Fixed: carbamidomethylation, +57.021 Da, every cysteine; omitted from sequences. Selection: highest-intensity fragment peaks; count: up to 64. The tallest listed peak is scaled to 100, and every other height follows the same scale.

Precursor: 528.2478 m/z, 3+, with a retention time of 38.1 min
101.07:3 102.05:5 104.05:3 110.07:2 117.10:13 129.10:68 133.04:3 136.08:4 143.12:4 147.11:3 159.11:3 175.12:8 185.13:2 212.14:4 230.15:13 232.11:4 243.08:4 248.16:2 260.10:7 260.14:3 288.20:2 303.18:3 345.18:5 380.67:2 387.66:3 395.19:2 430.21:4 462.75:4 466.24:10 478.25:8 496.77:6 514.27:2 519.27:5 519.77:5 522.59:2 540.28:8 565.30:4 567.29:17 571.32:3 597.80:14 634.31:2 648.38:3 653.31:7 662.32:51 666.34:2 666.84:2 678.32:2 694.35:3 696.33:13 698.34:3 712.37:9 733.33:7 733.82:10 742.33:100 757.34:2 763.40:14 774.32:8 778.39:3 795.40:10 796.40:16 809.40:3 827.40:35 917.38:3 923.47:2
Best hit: VCEDRNIETYQR
Match confidence: 0.99
Elemental formula: C64H103N21O24S
Calculated mass: 1581.7206 Da
Error: +0.6 ppm
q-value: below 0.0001
Protein match: site-specific DNA-methyltransferase (adenine-specific) (DWX27_01965, A0A412PJZ8)
Location: 245-256
Organism: Bacteroides intestinalis
Observed mass: 1581.722 Da
Order taken from the database: R5-N6
Peak identities:
* 742.33 = y11++
* 662.32 = y10++
* 567.29 = y4
* 597.80 = y9++
* 696.33 = y5
* 733.82 = y11-NH3++
* 466.24 = y3
* 175.12 = y1
* 774.32 = b6
* 540.28 = y8++
* 260.10 = b2
* 653.31 = y10-H2O++
* 733.33 = y11-H2O++
* 102.05 = imm(E)
* 136.08 = imm(Y)
* 232.11 = a2
* 387.66 = b6++
* 133.04 = imm(C(cam))
* 101.07 = imm(Q)
* 303.18 = y2
* 678.32 = y5-H2O
Likely also present: TKDFVAM(ox)TK (2+, m/z 528.77): y1 147.11, b2 230.15, y2 248.16, b3 345.18, y3 395.19, y5 565.30, y6 712.37, y7 827.40

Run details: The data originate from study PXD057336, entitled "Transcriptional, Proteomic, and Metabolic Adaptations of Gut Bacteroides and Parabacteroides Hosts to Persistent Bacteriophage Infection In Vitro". Enzymatic digestion was performed using trypsin. Fragmentation: HCD; instrument: Orbitrap Exploris 480.